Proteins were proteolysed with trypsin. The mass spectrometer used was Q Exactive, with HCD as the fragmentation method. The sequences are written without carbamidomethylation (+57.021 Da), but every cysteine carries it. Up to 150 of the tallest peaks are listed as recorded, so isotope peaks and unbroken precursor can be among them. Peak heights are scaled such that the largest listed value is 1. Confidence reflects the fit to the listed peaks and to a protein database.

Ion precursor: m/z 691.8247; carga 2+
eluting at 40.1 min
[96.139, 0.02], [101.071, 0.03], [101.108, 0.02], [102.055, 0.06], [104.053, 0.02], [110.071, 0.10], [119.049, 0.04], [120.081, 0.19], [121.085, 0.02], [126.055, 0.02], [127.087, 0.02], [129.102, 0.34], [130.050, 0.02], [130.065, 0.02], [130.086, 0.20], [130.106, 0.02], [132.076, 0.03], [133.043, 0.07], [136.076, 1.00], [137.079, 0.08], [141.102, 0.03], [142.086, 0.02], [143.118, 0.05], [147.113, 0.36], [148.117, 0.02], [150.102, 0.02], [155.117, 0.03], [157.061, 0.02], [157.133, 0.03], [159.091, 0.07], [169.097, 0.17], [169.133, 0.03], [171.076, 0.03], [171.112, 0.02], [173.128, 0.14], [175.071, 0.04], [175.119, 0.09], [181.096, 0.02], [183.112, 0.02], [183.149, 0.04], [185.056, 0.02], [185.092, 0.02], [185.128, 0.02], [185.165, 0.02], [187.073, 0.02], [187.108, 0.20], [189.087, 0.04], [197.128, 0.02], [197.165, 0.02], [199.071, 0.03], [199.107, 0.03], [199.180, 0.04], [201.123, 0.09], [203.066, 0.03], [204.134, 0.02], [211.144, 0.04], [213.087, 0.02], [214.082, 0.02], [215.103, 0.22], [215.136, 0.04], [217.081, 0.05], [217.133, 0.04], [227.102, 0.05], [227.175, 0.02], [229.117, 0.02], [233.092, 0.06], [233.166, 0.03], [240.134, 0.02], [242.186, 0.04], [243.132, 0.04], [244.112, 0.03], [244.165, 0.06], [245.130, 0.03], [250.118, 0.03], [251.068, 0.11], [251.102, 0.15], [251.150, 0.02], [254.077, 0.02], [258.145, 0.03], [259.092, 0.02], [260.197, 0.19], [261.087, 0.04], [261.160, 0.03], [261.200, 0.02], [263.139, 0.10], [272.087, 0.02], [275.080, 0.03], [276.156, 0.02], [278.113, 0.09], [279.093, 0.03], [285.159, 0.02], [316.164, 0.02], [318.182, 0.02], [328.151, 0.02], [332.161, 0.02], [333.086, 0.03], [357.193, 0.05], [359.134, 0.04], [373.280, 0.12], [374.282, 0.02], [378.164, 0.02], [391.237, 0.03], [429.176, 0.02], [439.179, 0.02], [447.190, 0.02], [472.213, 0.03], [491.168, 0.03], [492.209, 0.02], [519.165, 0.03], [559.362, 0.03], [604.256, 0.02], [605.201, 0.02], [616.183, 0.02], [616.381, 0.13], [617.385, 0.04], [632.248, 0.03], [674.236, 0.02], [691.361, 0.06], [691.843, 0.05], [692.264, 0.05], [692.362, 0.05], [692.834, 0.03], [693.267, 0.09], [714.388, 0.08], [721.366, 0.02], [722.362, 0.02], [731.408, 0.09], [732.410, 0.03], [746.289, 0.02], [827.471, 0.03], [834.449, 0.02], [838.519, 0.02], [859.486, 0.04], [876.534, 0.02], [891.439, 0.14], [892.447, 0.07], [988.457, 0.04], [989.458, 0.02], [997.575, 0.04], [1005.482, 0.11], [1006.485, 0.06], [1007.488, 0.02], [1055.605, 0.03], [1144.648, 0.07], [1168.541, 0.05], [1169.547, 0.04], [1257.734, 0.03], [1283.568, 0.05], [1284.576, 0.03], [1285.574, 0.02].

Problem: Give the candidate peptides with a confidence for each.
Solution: VDYNCDGWLLK - 99%

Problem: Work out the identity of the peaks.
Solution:
136.076  imm(Y)
147.113  y1
129.102  y1-H2O
215.103  b2
130.086  y1-NH3
187.108  a2
260.197  y2
891.439  y7
616.381  y5
373.280  y3
1005.482  y8
731.408  y6
278.113  int YN
714.388  y6-NH3
137.079  imm(Y) M+1
133.043  imm(C(cam))
159.091  imm(W)
892.447  y7 M+1
1006.485  y8 M+1
1168.541  y9
1283.568  y10
357.193  int GWL
988.457  y8-NH3
359.134  int DGW
617.385  y5 M+1
242.186  y2-H2O
1169.547  y9 M+1
199.180  int LL-CO
559.362  y4
275.080  int NC
1284.576  y10 M+1
519.165  int CDGW
732.410  y6 M+1
333.086  int CDG
250.118  int YN-CO
261.200  y2 M+1
989.458  y8-NH3 M+1
1007.488  y8 M+2
378.164  b3
148.117  y1 M+1
374.282  y3 M+1
101.108  imm(K)
1285.574  y10 M+2
227.175  int LL
492.209  b4

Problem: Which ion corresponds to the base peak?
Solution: It is imm(Y) at m/z 136.076: the immonium ion of tyrosine.

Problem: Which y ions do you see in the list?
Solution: y1, y2, y3, y4, y5, y6, y7, y8, y9 and y10.